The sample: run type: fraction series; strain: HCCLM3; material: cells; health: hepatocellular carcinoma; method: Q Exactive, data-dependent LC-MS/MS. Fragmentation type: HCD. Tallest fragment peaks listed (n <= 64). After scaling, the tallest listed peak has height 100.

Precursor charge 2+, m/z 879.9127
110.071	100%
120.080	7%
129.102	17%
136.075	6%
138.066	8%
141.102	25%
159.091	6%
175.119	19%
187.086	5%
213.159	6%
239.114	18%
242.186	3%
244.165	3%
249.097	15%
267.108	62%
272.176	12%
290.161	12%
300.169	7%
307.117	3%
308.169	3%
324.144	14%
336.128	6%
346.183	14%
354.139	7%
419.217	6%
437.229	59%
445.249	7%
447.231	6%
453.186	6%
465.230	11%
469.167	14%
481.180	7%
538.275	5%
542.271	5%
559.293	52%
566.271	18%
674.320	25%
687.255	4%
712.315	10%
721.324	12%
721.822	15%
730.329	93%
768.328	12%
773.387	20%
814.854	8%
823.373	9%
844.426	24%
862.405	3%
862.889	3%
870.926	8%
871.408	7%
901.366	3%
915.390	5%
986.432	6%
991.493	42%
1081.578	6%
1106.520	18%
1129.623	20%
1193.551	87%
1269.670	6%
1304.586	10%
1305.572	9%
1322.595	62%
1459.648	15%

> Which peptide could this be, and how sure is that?
LWHESDFAVDNVGNR (0.99)

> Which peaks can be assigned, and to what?
110.071 = imm. H; 120.080 = imm. F; 159.091 = imm. W; 175.119 = y1; 239.114 = HE-CO internal; 249.097 = HE-H2O internal; 267.108 = HE internal; 272.176 = a2; 300.169 = b2; 324.144 = WH internal; 336.128 = HES-H2O internal; 346.183 = y3; 354.139 = HES internal; 419.217 = b3-H2O; 437.229 = b3; 445.249 = y4; 453.186 = WHE internal; 469.167 = HESD internal; 538.275 = a4; 542.271 = y5-NH3; 559.293 = y5; 566.271 = b4; 674.320 = y6; 721.324 = y13-H2O(2+); 721.822 = y13-NH3(2+); 730.329 = y13(2+); 768.328 = b6; 773.387 = y7; 814.854 = y14-NH3(2+); 823.373 = y14(2+); 844.426 = y8; 915.390 = b7; 986.432 = b8; 991.493 = y9; 1106.520 = y10; 1193.551 = y11; 1304.586 = y12-H2O; 1305.572 = y12-NH3; 1322.595 = y12; 1459.648 = y13

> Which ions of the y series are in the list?
y1, y3, y4, y5, y6, y7, y8, y9, y10, y11, y12, y13 and y14.

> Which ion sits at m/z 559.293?
The ion at m/z 559.293 is y5, corresponding to the last 5 residues (NVGNR), charge 1+.

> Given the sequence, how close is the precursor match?
From the calculated m/z, 879.9133, an error of -0.7 ppm follows.